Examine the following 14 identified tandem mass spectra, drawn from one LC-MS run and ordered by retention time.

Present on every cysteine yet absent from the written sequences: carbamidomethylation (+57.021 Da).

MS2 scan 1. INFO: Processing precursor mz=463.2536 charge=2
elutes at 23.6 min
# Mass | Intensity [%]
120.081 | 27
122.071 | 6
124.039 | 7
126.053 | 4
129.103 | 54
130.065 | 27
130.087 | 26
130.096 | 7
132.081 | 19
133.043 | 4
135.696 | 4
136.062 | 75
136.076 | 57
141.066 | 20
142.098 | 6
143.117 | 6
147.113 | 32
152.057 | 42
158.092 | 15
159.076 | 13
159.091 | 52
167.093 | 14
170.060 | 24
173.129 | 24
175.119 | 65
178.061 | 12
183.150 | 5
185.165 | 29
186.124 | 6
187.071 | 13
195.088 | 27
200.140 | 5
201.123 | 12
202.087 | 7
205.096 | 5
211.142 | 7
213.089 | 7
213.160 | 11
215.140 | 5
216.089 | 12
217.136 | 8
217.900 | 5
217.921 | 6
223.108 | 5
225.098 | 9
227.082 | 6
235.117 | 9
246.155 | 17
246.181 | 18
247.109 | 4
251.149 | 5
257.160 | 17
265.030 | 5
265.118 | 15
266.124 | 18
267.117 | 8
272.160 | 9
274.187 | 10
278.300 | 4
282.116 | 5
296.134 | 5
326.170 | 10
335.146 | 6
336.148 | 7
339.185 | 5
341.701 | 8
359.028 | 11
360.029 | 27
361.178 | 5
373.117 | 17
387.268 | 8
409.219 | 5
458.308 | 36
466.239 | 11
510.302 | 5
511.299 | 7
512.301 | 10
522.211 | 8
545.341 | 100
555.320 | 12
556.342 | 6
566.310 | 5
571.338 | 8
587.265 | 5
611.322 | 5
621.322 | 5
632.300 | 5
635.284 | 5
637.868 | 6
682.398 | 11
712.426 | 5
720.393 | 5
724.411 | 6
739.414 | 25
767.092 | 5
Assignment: WGHSAIVR
Assignment confidence: 99%
Labelled peaks:
y1-NH3: 158.092
Imm-W: 159.091
y1: 175.119
y2-NH3: 257.160
internal-SAI: 272.160
y2: 274.187
internal-HSA: 296.134
y6++: 341.701
y3: 387.268
internal-HSAI: 409.219
y4: 458.308
y5: 545.341
y6: 682.398
y7: 739.414

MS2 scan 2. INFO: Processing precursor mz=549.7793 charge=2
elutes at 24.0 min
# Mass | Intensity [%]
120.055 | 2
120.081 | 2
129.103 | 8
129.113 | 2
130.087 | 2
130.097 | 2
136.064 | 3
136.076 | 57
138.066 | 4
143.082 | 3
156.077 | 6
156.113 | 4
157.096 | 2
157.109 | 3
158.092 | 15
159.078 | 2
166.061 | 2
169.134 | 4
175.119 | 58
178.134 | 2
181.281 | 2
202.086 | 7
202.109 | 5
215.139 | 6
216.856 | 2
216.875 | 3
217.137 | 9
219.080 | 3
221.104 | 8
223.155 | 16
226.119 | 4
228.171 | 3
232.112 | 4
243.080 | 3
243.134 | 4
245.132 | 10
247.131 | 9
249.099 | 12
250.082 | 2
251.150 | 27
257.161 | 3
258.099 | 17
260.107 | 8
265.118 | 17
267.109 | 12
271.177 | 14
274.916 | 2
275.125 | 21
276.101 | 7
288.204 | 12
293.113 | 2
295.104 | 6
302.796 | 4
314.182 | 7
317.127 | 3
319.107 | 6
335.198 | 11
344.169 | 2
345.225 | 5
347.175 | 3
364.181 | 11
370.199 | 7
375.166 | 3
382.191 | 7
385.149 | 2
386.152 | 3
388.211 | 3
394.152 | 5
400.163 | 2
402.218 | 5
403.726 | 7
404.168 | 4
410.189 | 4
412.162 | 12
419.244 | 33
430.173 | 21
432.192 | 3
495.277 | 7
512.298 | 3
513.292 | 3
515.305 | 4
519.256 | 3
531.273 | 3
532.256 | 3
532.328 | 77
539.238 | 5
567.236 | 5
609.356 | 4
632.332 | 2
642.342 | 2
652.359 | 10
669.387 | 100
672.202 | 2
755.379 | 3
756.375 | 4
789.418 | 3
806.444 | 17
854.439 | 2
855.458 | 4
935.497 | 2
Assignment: YEHHLMLR
Assignment confidence: 99%
Labelled peaks:
Imm-R: 129.113
Imm-Y: 136.076
y1-H2O: 157.109
y1-NH3: 158.092
y1: 175.119
internal-LM-CO: 217.137
internal-HL-CO: 223.155
internal-LM: 245.132
internal-HH-CO: 247.131
internal-EH-H2O: 249.099
internal-HL: 251.150
a2: 265.118
internal-EH: 267.109
y2-NH3: 271.177
internal-HH: 275.125
y2: 288.204
b2: 293.113
y5++: 335.198
internal-HLM: 382.191
internal-HHL: 388.211
y3-NH3: 402.218
y6++: 403.726
internal-EHH: 404.168
b3-H2O: 412.162
y3: 419.244
b3: 430.173
internal-HLML: 495.277
y4-NH3: 515.305
y4: 532.328
a4: 539.238
b4: 567.236
y5-NH3: 652.359
y5: 669.387
y6-NH3: 789.418
y6: 806.444
y7: 935.497

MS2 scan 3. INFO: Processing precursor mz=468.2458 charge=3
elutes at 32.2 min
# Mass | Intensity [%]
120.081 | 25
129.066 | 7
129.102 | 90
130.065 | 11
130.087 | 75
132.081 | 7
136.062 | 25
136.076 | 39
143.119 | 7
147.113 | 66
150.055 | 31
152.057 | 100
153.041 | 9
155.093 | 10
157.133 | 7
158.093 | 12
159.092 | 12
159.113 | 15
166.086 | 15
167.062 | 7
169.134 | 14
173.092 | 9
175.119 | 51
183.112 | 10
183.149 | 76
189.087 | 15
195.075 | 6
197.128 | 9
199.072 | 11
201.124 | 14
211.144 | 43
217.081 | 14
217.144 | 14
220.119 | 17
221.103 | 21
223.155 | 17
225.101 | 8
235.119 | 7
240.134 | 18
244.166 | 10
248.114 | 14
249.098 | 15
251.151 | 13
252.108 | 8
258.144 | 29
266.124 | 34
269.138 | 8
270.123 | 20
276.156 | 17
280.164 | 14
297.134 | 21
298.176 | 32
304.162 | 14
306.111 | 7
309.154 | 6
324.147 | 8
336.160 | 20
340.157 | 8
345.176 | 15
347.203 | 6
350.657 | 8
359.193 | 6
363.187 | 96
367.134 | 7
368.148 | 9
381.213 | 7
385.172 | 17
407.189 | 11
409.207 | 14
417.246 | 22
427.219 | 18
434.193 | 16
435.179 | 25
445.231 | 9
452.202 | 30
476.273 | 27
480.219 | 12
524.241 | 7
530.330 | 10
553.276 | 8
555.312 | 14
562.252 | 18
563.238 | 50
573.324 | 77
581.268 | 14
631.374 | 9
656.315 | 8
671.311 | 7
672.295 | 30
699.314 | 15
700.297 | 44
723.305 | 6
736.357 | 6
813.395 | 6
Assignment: QWHQHIPLSEK
Assignment confidence: 90%
Other possibilities: QHWQHIPLSEK (prob. 5%)
Labelled peaks for the first candidate:
y1-H2O: 129.102
y1-NH3: 130.087
y1: 147.113
Imm-W: 159.092
y3-H2O++: 173.092
y2-H2O: 258.144
y2: 276.156
internal-PLS-H2O: 280.164
b2-H2O: 297.134
internal-PLS: 298.176
y3-H2O: 345.176
b5-NH3++: 350.657
y3: 363.187
b6-NH3++: 407.189
internal-PLSE: 427.219
b3-H2O: 434.193
b3-NH3: 435.179
b3: 452.202
y4: 476.273
y5-H2O: 555.312
b4-H2O: 562.252
b4-NH3: 563.238
y5: 573.324
b5-H2O: 699.314
b5-NH3: 700.297

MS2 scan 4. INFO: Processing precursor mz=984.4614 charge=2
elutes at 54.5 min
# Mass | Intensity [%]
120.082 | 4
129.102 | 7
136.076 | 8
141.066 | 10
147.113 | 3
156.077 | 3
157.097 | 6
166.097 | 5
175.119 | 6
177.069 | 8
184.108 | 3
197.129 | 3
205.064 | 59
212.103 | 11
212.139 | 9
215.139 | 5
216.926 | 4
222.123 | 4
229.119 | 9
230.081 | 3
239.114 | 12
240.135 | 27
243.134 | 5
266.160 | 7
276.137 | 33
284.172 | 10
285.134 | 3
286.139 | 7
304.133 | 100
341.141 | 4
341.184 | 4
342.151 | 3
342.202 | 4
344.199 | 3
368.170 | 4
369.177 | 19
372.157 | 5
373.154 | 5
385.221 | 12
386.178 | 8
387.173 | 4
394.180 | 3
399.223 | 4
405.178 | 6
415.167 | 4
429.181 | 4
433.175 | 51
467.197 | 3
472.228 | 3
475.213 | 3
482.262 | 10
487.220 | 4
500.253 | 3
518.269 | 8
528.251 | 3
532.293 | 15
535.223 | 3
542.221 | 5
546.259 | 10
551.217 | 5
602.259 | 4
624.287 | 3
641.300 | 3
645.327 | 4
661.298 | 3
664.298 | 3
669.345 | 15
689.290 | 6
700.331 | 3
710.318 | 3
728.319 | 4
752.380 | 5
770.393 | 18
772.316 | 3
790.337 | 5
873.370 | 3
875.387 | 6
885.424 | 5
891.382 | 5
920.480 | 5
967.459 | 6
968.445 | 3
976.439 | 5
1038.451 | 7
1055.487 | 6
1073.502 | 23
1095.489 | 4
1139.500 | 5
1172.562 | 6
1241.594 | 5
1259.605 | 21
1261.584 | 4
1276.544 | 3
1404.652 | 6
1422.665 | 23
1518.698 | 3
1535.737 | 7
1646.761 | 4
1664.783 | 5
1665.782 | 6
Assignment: M[Oxidation]GVEIYSVSTDTHFTHK
Assignment confidence: 99%
Labelled peaks:
Imm-F: 120.082
y1-H2O: 129.102
Imm-Y: 136.076
b2-CH4SO: 141.066
y1: 147.113
internal-GV: 157.097
a2: 177.069
b2: 205.064
internal-EI-CO: 215.139
internal-VE: 229.119
internal-TH: 239.114
b3-CH4SO: 240.135
internal-EI: 243.134
y2-H2O: 266.160
a3: 276.137
y2: 284.172
internal-HF: 285.134
internal-GVE: 286.139
b3: 304.133
internal-VEI: 342.202
b4-CH4SO: 369.177
y3: 385.221
internal-GVEI: 399.223
a4: 405.178
b4-H2O: 415.167
b4: 433.175
b5-CH4SO: 482.262
b5-H2O: 528.251
y4: 532.293
b5: 546.259
b6-CH4SO: 645.327
y5: 669.345
y6-H2O: 752.380
y6: 770.393
y7: 885.424
y8-H2O: 968.445
y9-H2O: 1055.487
y9: 1073.502
y10: 1172.562
y11-H2O: 1241.594
y11: 1259.605
y12-H2O: 1404.652
y12: 1422.665
y13: 1535.737
y14-H2O: 1646.761
y14: 1664.783
y14 iso1: 1665.782

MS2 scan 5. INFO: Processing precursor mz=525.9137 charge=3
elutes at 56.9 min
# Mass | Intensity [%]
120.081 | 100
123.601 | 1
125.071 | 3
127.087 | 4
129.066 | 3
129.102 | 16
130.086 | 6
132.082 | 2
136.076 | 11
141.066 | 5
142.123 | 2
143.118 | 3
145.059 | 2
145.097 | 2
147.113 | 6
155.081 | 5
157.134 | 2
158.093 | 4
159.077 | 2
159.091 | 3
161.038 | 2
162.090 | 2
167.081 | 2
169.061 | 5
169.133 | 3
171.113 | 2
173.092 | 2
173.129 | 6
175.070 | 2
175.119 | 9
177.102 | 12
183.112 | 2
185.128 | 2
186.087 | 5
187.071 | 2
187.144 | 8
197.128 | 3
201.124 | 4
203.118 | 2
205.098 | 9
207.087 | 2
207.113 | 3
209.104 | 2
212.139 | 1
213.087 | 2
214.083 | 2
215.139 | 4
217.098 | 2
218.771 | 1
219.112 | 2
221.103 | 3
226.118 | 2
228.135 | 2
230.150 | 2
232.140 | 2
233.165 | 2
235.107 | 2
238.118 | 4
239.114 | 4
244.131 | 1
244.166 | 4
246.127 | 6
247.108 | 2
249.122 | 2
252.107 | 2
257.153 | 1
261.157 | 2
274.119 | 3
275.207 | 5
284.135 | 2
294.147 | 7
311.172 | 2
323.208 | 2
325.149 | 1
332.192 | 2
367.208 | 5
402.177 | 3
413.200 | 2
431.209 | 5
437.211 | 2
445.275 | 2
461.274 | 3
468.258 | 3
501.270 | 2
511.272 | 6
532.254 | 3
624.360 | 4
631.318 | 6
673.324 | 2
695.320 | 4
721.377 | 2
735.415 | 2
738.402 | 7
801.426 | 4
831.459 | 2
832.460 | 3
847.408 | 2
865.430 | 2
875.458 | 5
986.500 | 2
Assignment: FGFSSGQGLYTHM[Oxidation]K
Assignment confidence: 99%
Labelled peaks:
Imm-F: 120.081
y1-H2O: 129.102
y1-NH3: 130.086
Imm-Y: 136.076
y1: 147.113
a2: 177.102
b2: 205.098
y2-CH4SO: 230.150
y2: 294.147
y3-CH4SO: 367.208
internal-YTH: 402.177
y3-H2O: 413.200
y3: 431.209
y4-CH4SO: 468.258
y4: 532.254
y5-CH4SO: 631.318
y5: 695.320
y7-CH4SO: 801.426
y7-H2O: 847.408
y7: 865.430
y9-CH4SO: 986.500

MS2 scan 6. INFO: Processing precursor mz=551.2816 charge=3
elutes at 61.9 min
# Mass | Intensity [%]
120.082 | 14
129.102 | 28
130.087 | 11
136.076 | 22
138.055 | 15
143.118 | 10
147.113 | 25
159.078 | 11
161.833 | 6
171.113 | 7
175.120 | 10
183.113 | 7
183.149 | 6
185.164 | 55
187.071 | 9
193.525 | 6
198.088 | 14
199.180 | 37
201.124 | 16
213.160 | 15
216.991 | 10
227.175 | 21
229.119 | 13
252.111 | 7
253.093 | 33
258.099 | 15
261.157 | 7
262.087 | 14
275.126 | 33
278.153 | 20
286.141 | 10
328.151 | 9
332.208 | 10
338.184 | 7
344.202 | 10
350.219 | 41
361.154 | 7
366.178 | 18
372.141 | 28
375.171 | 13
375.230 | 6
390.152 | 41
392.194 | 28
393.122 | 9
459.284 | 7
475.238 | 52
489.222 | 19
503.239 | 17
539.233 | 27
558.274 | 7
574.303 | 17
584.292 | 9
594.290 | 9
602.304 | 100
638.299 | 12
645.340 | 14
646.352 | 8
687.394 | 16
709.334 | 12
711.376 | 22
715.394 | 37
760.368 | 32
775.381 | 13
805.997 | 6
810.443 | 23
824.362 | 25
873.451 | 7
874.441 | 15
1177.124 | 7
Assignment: LVHHDIIDAVM[Oxidation]NMK
Assignment confidence: 99%
Labelled peaks:
y1-H2O: 129.102
y1-NH3: 130.087
y1: 147.113
a2: 185.164
b2: 213.160
y2: 278.153
internal-DAV: 286.141
b3-H2O: 332.208
b3: 350.219
internal-VM[Oxidation]N: 361.154
internal-HDI: 366.178
y3-NH3: 375.171
internal-HHD: 390.152
y3: 392.194
internal-VHHD: 489.222
internal-HHDI: 503.239
y4: 539.233
y5-CH4SO: 574.303
b5-H2O: 584.292
b5: 602.304
y5: 638.299
y6-CH4SO: 645.340
a6: 687.394
y6: 709.334
b6: 715.394
y7-CH4SO: 760.368
y7: 824.362
y8-CH4SO: 873.451

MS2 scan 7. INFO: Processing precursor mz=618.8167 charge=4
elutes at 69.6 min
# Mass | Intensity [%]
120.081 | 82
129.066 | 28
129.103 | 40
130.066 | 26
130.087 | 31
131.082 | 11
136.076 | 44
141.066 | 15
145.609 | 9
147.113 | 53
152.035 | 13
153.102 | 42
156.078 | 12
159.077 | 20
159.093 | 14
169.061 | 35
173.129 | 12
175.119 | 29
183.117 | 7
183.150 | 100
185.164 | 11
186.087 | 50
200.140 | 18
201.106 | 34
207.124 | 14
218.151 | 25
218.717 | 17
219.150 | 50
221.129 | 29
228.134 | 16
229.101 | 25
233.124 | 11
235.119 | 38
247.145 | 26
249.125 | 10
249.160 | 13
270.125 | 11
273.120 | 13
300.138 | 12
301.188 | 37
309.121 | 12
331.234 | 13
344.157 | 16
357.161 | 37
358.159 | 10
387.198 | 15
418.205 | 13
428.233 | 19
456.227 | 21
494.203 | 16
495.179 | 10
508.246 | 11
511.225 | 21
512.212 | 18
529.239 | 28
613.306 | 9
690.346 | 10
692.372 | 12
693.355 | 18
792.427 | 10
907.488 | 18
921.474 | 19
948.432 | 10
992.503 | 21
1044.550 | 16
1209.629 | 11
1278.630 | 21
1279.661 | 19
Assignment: GQSAGQPIPMAGVPHHAVENYLAK
Assignment confidence: 90%
Labelled peaks:
y1-H2O: 129.103
y1-NH3: 130.087
Imm-Y: 136.076
y1: 147.113
b2-NH3: 169.061
b2: 186.087
y2-H2O: 200.140
y2: 218.151
internal-AGV: 228.134
b3: 273.120
internal-PMA: 300.138
y3: 331.234
b4: 344.157
internal-PMAG: 357.161
internal-PMAGV: 456.227
b6-H2O: 511.225
b6-NH3: 512.212
b6: 529.239
y8: 907.488
y9: 1044.550

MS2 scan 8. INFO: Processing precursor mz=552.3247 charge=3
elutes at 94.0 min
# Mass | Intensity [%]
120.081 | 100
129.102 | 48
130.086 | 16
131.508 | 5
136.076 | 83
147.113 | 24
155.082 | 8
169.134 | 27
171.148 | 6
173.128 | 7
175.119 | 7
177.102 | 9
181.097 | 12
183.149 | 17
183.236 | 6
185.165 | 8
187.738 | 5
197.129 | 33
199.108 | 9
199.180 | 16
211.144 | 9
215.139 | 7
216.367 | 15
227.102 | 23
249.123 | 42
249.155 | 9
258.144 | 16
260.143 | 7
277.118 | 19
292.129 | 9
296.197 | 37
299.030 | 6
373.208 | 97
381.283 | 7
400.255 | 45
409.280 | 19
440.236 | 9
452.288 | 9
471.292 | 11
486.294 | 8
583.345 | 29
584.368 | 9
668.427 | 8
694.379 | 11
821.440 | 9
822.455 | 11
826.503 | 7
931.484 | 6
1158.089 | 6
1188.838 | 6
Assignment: MKPVVILYQPLPEK
Assignment confidence: 90%
Labelled peaks:
y1-H2O: 129.102
y1-NH3: 130.086
Imm-Y: 136.076
y1: 147.113
y2-H2O: 258.144
b2: 260.143
internal-PVV: 296.197
y3: 373.208
internal-PVVI: 409.280
y4: 486.294
y5: 583.345
y6-NH3: 694.379

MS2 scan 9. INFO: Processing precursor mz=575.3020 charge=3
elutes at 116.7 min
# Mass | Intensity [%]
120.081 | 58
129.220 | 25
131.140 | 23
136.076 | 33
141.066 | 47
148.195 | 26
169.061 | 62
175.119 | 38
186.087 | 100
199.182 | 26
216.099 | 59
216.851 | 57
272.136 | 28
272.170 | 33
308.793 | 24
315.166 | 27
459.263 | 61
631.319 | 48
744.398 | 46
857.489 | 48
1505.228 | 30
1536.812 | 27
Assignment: ANVSQVMHIIGDVANR
Assignment confidence: 90%
Labelled peaks:
b2-NH3: 169.061
y1: 175.119
b2: 186.087
internal-SQ: 216.099
y2-NH3: 272.136
internal-VSQ: 315.166
y4: 459.263
y6: 631.319
y7: 744.398
y8: 857.489

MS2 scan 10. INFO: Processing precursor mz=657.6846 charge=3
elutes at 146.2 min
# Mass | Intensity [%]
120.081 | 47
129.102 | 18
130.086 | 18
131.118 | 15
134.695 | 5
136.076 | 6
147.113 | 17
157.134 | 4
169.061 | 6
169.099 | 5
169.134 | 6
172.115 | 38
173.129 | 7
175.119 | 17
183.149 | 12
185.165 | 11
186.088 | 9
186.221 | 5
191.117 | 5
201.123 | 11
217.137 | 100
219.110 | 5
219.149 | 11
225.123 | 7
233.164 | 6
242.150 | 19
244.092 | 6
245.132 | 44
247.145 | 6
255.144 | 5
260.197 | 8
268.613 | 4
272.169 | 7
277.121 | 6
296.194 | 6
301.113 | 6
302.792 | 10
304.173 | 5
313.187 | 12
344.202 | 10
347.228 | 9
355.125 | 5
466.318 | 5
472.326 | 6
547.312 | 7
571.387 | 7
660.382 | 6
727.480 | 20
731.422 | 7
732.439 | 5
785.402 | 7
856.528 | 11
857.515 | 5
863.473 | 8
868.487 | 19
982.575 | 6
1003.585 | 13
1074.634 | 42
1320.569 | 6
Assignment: MLVFGQDQAIHALAESIK
Assignment confidence: 99%
Labelled peaks:
Imm-F: 120.081
y1-H2O: 129.102
y1-NH3: 130.086
y1: 147.113
a2: 217.137
b2: 245.132
y2: 260.197
internal-GQD: 301.113
b3: 344.202
y3: 347.228
y5: 547.312
y6: 660.382
y7: 731.422
y8: 868.487
Probable second peptide in the scan: LQAFEGVVIAIR/2 at m/z 658.39, with y1 175.119, b2 242.150, b3 313.187, y4 472.326, y7 727.480, y8 856.528, y9 1003.585, y10 1074.634

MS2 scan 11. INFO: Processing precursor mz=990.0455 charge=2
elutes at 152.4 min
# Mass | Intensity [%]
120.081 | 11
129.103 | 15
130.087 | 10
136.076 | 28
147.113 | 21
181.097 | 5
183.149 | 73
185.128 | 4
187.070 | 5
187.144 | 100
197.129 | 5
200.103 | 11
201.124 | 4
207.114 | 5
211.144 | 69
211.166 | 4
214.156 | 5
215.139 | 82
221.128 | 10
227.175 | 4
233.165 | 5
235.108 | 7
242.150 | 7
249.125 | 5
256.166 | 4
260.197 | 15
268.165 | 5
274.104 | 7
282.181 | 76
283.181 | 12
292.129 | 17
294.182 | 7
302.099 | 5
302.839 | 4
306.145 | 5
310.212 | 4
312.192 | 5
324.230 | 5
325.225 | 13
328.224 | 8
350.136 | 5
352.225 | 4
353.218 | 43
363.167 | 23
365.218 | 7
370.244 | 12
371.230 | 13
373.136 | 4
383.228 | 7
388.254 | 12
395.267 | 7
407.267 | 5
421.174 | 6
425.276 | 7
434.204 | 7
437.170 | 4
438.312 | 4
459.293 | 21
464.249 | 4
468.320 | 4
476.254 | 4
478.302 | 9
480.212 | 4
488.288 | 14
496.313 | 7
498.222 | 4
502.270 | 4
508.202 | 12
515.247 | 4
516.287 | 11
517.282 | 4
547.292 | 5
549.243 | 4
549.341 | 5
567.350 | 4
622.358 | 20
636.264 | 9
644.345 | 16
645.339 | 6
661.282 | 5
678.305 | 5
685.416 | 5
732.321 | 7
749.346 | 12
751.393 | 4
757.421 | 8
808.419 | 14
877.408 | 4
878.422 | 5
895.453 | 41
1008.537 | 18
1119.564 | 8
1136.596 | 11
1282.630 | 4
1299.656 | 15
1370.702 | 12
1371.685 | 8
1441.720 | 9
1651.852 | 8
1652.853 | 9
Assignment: TLLPLAAYQISGEYAQIK
Assignment confidence: 99%
Labelled peaks:
y1-H2O: 129.103
y1-NH3: 130.087
Imm-Y: 136.076
y1: 147.113
internal-LP-CO: 183.149
internal-LA: 185.128
internal-GE: 187.070
a2: 187.144
b2-H2O: 197.129
internal-AQ: 200.103
internal-IS: 201.124
internal-AY-CO: 207.114
internal-LP: 211.144
internal-QI-CO: 214.156
b2: 215.139
internal-LL: 227.175
internal-AY: 235.108
internal-QI: 242.150
internal-LAA: 256.166
y2: 260.197
internal-SGE: 274.104
internal-PLA: 282.181
internal-YQ: 292.129
internal-AAY: 306.145
b3-H2O: 310.212
internal-LLP: 324.230
b3: 328.224
internal-GEY: 350.136
internal-PLAA: 353.218
internal-AYQ: 363.167
y3-H2O: 370.244
y3-NH3: 371.230
y3: 388.254
internal-LPLA: 395.267
b4-H2O: 407.267
internal-GEYA: 421.174
b4: 425.276
internal-AAYQ: 434.204
internal-SGEY: 437.170
y4: 459.293
y5: 622.358
internal-PLAAYQ: 644.345
y6: 751.393
y7: 808.419
y8-NH3: 878.422
y8: 895.453
y9: 1008.537
y10-NH3: 1119.564
y10: 1136.596
y11-NH3: 1282.630
y11: 1299.656
y12: 1370.702
y13: 1441.720
y15: 1651.852
y15 iso1: 1652.853

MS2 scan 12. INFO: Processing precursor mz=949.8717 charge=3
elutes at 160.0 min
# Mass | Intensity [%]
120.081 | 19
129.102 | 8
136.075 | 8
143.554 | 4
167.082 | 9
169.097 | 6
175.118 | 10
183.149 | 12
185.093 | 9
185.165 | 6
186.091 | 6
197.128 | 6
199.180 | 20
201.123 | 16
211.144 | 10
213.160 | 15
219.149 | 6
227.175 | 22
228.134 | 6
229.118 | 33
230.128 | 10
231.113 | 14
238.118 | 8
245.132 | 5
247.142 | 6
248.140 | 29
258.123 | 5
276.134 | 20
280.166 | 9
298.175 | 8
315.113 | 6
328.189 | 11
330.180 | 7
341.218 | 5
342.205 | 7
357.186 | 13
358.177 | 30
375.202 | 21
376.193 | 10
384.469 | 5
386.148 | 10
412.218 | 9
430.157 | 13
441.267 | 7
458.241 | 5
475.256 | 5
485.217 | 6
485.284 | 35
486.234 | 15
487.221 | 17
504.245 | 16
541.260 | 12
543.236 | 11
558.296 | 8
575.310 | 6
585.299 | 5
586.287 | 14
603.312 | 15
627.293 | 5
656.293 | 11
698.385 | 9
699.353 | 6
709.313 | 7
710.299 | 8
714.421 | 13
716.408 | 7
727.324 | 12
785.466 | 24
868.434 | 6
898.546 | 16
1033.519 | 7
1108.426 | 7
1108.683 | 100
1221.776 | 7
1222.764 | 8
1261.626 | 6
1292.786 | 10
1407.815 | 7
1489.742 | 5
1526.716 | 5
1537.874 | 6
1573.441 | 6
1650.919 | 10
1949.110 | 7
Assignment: QFVEVIIAPSINEDALPILATKPNVR
Assignment confidence: 99%
Labelled peaks:
Imm-F: 120.081
internal-PS-H2O: 167.082
internal-AP: 169.097
y1: 175.118
internal-LP-CO: 183.149
internal-PS: 185.093
internal-VI-CO: 185.165
internal-II-CO: 199.180
internal-SI: 201.123
internal-LP: 211.144
internal-VI: 213.160
internal-FV-CO: 219.149
internal-II: 227.175
internal-IN: 228.134
internal-VE: 229.118
internal-FV: 247.142
a2: 248.140
b2-H2O: 258.123
b2: 276.134
internal-PSI-H2O: 280.166
internal-PSI: 298.175
internal-VEV: 328.189
b3-H2O: 357.186
b3-NH3: 358.177
b3: 375.202
internal-PSIN: 412.218
internal-NEDA: 430.157
y8-NH3++: 441.267
internal-FVEV: 475.256
y4: 485.284
b4-H2O: 486.234
b4-NH3: 487.221
b4: 504.245
internal-PSINE: 541.260
b5-H2O: 585.299
b5-NH3: 586.287
b5: 603.312
b6-H2O: 698.385
y6: 714.421
b6: 716.408
y7: 785.466
y8: 898.546
y10: 1108.683
y11: 1221.776
y12: 1292.786
y13: 1407.815
y15: 1650.919

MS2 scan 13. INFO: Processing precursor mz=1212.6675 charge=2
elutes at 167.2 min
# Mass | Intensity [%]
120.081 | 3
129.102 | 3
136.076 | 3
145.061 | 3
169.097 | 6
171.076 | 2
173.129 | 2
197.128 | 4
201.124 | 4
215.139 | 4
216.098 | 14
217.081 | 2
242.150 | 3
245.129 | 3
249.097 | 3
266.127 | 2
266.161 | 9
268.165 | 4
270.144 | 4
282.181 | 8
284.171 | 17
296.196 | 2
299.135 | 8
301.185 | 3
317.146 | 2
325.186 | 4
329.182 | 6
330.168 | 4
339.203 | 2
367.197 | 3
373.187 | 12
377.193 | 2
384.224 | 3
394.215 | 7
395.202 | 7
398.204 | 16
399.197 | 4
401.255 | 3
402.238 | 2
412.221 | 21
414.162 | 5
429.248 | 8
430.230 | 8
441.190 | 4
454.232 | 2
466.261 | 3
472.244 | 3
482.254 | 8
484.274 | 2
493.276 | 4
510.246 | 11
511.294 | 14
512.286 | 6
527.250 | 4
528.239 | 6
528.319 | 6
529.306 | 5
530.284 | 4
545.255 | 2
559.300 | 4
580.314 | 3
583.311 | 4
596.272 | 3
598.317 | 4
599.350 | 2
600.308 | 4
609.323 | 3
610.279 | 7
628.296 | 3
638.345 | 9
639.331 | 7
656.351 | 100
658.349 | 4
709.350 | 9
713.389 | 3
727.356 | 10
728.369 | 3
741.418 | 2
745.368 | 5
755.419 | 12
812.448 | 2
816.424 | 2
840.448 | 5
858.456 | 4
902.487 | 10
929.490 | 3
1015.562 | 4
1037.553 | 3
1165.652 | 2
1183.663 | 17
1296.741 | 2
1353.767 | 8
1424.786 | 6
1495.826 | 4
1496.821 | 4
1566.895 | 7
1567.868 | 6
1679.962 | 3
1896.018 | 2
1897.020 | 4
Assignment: SGALTVSEIAAAGLPAIFVPFQHK
Assignment confidence: 99%
Labelled peaks:
Imm-F: 120.081
y1-H2O: 129.102
b2: 145.061
internal-PA: 169.097
internal-TV-CO: 173.129
internal-VP: 197.128
internal-TV: 201.124
internal-LT: 215.139
b3: 216.098
internal-SE: 217.081
internal-GAL: 242.150
internal-PF: 245.129
y2-H2O: 266.161
internal-GLP: 268.165
internal-LPA: 282.181
y2: 284.171
a4: 301.185
b4: 329.182
internal-SEI: 330.168
internal-AGLP: 339.203
internal-PFQ: 373.187
y3-NH3: 395.202
b5-H2O: 412.221
internal-PAIF: 429.248
b5: 430.230
internal-PFQH: 510.246
b6-H2O: 511.294
internal-PAIFV: 528.319
y4: 559.300
b7-H2O: 598.317
y5-NH3: 639.331
y5: 656.351
b8-H2O: 727.356
b8: 745.368
y6: 755.419
b9-H2O: 840.448
b9: 858.456
y7: 902.487
b10: 929.490
y8: 1015.562
y10: 1183.663
y11: 1296.741
y12: 1353.767
y13: 1424.786
y14: 1495.826
y14 iso1: 1496.821
y15: 1566.895
y16: 1679.962
y18: 1896.018
y18 iso1: 1897.020

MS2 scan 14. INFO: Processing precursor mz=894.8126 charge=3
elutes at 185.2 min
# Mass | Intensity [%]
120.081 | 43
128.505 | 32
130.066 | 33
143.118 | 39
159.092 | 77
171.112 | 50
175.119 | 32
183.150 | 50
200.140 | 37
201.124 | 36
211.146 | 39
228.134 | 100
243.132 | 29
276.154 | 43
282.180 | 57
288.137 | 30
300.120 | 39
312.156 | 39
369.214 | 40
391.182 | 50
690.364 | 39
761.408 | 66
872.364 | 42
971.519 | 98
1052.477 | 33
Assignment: WTADVSPDVVLNILSTPIASIVDEK
Assignment confidence: 90%
Labelled peaks:
y2-NH3++: 130.066
Imm-W: 159.092
y2: 276.154
internal-PIA: 282.180
b2: 288.137
internal-SPD: 300.120
internal-PDV: 312.156
internal-PIAS: 369.214
y3: 391.182
y6: 690.364
y7: 761.408
b8: 872.364

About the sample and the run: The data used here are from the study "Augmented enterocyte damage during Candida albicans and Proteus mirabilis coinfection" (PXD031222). The study's record names Candida albicans and Proteus mirabilis HI4320. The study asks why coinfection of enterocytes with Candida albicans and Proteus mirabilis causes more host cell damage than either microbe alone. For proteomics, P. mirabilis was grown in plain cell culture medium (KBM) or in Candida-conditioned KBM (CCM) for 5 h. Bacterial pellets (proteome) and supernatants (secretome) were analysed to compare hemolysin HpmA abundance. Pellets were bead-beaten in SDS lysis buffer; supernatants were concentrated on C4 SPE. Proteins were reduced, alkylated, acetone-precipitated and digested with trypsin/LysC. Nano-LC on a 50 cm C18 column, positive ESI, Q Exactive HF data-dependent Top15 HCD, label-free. Conditions of this sample: strain: HI4320; medium: KBM cell culture medium; treatment: none (unconditioned medium); time: 5 h. The protease used was trypsin. The measurements were made on Q Exactive HF.